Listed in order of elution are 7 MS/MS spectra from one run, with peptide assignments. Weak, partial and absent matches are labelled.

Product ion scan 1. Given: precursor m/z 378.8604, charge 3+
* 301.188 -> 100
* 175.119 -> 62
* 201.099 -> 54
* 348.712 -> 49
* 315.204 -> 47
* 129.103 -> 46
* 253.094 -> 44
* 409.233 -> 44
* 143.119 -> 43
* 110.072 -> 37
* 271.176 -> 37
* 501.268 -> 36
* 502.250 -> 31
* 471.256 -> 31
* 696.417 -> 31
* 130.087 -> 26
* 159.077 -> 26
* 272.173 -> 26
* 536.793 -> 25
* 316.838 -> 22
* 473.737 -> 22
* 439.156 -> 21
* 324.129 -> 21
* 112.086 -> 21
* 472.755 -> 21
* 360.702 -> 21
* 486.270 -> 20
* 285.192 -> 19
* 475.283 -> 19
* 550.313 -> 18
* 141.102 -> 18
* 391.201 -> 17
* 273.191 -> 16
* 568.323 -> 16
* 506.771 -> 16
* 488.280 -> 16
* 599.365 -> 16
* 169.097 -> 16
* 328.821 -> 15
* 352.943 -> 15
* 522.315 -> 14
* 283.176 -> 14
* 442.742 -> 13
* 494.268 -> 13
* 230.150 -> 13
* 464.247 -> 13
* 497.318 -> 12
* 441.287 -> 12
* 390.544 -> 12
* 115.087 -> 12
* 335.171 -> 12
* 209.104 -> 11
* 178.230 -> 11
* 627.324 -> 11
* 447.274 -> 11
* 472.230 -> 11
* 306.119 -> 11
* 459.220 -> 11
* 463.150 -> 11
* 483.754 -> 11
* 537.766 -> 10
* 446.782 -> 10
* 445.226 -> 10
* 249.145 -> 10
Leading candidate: DAHDPARPGAK
Est. probability: 60%
Alternative assignments: another sequence or form (confidence 40%)
Ion assignments: [(110.072, "imm. H"), (112.086, "imm. R-NH3"), (129.103, "y1-H2O"), (130.087, "y1-NH3"), (159.077, "a2"), (306.119, "b3-H2O"), (316.838, "y9 3+"), (324.129, "b3"), (348.712, "y7 2+"), (439.156, "b4"), (459.220, "b9 2+"), (501.268, "y10-H2O 2+"), (599.365, "y6"), (696.417, "y7")]

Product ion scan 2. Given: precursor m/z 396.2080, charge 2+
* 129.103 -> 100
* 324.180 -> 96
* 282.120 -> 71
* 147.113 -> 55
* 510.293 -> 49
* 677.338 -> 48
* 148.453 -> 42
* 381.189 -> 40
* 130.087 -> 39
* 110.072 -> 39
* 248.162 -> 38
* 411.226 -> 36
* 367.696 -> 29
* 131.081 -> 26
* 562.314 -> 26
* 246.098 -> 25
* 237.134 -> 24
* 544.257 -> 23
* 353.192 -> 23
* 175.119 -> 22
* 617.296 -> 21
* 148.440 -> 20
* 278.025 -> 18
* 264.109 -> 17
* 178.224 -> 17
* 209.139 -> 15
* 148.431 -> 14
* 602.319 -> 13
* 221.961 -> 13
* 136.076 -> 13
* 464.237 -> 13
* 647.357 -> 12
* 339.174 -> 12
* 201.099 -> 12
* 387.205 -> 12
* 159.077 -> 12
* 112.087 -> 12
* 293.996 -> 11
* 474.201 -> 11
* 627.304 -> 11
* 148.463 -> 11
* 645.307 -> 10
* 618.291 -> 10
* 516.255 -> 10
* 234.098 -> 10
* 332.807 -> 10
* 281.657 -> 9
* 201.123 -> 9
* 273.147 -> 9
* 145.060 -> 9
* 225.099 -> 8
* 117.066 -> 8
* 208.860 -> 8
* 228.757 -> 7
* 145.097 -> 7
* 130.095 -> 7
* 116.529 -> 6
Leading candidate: GSHVYTK
Est. probability: 99%
Theoretical neutral mass: 790.3974 Da | Explained intensity: 61% | Bonds covered: 6 of 6 | Organism: Bos taurus
Ion assignments: [(110.072, "imm. H"), (117.066, "a2"), (129.103, "y1-H2O"), (130.087, "y1-NH3"), (136.076, "imm. Y"), (145.060, "b2"), (147.113, "y1"), (209.139, "internal HV-CO"), (225.099, "internal SH"), (237.134, "internal HV"), (248.162, "y2"), (264.109, "b3-H2O"), (282.120, "b3"), (324.180, "y5 2+"), (353.192, "a4"), (367.696, "y6 2+"), (381.189, "b4"), (387.205, "parent-H2O 2+"), (411.226, "y3"), (510.293, "y4"), (516.255, "a5"), (544.257, "b5"), (645.307, "b6"), (647.357, "y5")]

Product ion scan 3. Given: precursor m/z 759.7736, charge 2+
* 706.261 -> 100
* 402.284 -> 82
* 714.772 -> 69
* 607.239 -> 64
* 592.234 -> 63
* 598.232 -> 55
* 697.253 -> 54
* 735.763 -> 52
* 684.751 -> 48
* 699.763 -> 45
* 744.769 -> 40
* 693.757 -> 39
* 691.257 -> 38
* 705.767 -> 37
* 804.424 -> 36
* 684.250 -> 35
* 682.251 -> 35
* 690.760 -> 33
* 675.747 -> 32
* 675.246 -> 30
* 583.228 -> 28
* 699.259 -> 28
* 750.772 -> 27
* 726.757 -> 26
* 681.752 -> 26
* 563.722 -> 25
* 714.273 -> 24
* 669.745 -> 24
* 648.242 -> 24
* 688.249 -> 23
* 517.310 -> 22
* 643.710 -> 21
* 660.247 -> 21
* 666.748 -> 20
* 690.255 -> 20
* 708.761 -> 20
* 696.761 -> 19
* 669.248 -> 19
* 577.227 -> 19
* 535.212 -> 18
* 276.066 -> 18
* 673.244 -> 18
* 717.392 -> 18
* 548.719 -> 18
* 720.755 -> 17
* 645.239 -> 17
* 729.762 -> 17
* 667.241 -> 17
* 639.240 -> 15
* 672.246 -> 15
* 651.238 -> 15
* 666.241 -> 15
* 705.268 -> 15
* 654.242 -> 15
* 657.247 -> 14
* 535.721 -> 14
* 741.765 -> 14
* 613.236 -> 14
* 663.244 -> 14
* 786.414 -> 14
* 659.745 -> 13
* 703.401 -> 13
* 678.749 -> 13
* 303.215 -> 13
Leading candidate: C(cam)DSSPDSAEDVRK with an iron(III) ion in place of three protons (+52.911 Da) (unlocalised)
Est. probability: 40%
Alternative assignments: another sequence or form (confidence 60%)
Ion assignments: [(276.066, "b2"), (303.215, "y2"), (402.284, "y3"), (517.310, "y4"), (535.212, "y9 2+"), (613.236, "y11-H2O 2+"), (717.392, "y6"), (750.772, "parent-H2O 2+"), (786.414, "y7-H2O"), (804.424, "y7")]

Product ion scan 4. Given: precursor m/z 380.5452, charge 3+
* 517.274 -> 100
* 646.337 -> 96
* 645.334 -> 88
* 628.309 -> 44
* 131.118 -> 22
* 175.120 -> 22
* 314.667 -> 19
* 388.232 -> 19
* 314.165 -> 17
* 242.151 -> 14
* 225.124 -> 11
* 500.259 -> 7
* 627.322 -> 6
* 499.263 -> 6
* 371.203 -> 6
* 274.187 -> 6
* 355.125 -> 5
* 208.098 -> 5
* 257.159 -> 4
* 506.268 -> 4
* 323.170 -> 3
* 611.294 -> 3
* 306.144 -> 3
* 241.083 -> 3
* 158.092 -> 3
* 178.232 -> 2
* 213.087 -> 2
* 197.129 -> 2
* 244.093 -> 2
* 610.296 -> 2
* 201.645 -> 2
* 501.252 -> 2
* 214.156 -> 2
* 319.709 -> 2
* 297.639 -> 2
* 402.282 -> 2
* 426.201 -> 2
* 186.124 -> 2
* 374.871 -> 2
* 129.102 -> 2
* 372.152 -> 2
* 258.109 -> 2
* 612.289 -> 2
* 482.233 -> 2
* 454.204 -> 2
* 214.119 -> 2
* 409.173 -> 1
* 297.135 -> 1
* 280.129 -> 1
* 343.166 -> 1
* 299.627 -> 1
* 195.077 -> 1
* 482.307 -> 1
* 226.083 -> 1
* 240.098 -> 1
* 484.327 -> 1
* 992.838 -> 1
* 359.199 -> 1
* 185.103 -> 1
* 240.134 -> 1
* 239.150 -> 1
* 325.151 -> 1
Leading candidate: QLM(ox)KQYRR with an M+1 precursor
Est. probability: 30%
Alternative assignments: another sequence or form (confidence 70%)
Ion assignments: [(158.092, "y1-NH3"), (175.120, "y1"), (214.156, "a2"), (225.124, "b2-NH3"), (242.151, "b2"), (257.159, "internal KQ"), (314.165, "b5-H2O 2+"), (314.667, "b5-H2O 2+ 13C"), (323.170, "b5 2+"), (372.152, "b3-NH3"), (499.263, "b4-H2O"), (500.259, "b4-NH3"), (517.274, "b4"), (627.322, "b5-H2O"), (628.309, "b5-NH3"), (645.334, "b5"), (646.337, "b5 13C")]

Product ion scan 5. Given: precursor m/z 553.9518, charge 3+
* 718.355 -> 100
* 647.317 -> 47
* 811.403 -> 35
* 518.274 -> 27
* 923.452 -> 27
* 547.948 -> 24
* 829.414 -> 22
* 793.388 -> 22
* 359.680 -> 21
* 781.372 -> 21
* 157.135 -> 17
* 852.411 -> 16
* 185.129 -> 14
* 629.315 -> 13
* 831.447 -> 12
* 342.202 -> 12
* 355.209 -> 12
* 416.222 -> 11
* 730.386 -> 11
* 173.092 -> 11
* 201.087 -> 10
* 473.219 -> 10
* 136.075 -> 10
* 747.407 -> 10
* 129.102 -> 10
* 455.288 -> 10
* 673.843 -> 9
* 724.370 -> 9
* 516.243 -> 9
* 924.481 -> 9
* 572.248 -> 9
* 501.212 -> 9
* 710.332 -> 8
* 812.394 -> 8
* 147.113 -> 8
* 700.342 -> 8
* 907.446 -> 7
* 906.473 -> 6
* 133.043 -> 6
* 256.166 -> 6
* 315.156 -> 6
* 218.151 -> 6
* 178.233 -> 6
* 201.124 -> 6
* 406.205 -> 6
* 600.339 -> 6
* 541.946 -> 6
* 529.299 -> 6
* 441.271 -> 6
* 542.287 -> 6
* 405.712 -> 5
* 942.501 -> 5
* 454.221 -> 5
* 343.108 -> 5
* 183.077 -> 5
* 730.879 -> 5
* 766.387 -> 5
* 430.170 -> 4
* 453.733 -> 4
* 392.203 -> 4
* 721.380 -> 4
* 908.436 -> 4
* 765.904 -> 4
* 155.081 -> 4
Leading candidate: EALKEGGGSLAEYHAK
Est. probability: 99%
Theoretical neutral mass: 1658.8264 Da | Explained intensity: 66% | Bonds covered: 10 of 15 | Organism: Bos taurus
Ion assignments: [(129.102, "y1-H2O"), (136.075, "imm. Y"), (147.113, "y1"), (157.135, "internal AL-CO"), (173.092, "a2"), (183.077, "b2-H2O"), (185.129, "internal AL"), (201.087, "b2"), (201.124, "y2-NH3"), (218.151, "y2"), (315.156, "y5-H2O 2+"), (355.209, "y3"), (359.680, "y6 2+"), (406.205, "b9-H2O 2+"), (416.222, "y7 2+"), (501.212, "internal AEYH"), (518.274, "y4"), (547.948, "parent-H2O 3+"), (629.315, "y5-H2O"), (647.317, "y5"), (673.843, "y13 2+"), (700.342, "y6-H2O"), (718.355, "y6"), (721.380, "y14-H2O 2+"), (724.370, "b8-H2O"), (730.386, "y14 2+"), (765.904, "y15 2+"), (811.403, "b9-H2O"), (812.394, "b9-NH3"), (829.414, "b9"), (831.447, "y7"), (924.481, "b10-H2O"), (942.501, "b10")]

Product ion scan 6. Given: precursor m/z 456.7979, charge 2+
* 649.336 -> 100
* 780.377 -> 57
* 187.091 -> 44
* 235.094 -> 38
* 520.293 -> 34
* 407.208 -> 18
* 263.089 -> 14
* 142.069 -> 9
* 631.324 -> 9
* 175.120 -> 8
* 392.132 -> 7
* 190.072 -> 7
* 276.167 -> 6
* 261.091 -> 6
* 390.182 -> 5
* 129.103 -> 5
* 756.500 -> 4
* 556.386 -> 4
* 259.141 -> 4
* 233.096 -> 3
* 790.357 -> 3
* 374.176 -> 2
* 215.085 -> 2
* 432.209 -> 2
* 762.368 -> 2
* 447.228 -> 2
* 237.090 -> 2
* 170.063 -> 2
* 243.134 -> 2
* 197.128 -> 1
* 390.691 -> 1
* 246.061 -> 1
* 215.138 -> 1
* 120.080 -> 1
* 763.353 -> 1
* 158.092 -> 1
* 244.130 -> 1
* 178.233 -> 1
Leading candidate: GVSLPALKK
Est. probability: 35%
Alternative assignments: another sequence or form (confidence 65%)
Ion assignments: [(129.103, "a2"), (244.130, "b3"), (556.386, "y5"), (756.500, "y7")]

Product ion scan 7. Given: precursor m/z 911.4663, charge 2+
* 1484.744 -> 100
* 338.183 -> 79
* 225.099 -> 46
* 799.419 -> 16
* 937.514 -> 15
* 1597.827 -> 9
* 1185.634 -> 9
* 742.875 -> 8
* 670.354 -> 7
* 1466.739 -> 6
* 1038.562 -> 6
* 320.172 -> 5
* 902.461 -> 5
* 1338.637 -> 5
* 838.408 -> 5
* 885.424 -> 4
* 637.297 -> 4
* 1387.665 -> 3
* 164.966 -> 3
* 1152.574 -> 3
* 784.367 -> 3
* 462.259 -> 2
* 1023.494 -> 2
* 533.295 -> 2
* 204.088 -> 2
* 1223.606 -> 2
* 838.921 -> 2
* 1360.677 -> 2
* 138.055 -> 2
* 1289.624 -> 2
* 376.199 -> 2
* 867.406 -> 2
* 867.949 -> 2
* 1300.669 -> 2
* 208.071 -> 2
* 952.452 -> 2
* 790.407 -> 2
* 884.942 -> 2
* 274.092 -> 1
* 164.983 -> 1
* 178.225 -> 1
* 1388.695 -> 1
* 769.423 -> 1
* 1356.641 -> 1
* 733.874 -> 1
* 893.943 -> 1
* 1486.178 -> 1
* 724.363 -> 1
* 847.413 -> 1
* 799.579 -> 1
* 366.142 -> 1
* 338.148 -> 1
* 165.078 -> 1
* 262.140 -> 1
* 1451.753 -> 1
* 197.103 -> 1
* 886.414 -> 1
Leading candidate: SHLPSDFTPAVHASLDK
Est. probability: 99%
Theoretical neutral mass: 1820.9057 Da | Explained intensity: 87% | Bonds covered: 14 of 16 | Organism: Bos taurus
Ion assignments: [(197.103, "a2"), (225.099, "b2"), (262.140, "y2"), (320.172, "b3-H2O"), (338.183, "b3"), (462.259, "y4"), (533.295, "y5"), (637.297, "b6"), (670.354, "y6"), (724.363, "b14 2+"), (733.874, "y14-H2O 2+"), (742.875, "y14 2+"), (769.423, "y7"), (784.367, "b7"), (790.407, "y15-H2O 2+"), (799.419, "y15 2+"), (838.408, "b16 2+"), (867.406, "b8-H2O"), (867.949, "y16 2+"), (902.461, "parent-H2O 2+"), (937.514, "y9"), (1038.562, "y10"), (1152.574, "b11"), (1185.634, "y11"), (1289.624, "b12"), (1300.669, "y12"), (1360.677, "b13"), (1466.739, "y14-H2O"), (1484.744, "y14"), (1597.827, "y15")]

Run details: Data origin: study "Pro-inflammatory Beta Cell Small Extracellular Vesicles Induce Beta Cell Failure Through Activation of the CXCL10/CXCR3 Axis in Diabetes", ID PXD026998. Sample organism: Mus musculus. The study examines how small extracellular vesicles released by pancreatic beta cells exposed to pro-inflammatory cytokines affect beta-cell function and islet inflammation. Proteomics compared small EVs from cytokine-treated and untreated MIN6 mouse beta cells. Experimental condition: strain: MIN6; material: small extracellular vesicles from beta cells; treatment: pro-inflammatory cytokines. Proteins were proteolysed with trypsin. Data were collected with HCD fragmentation on Orbitrap Fusion Lumos.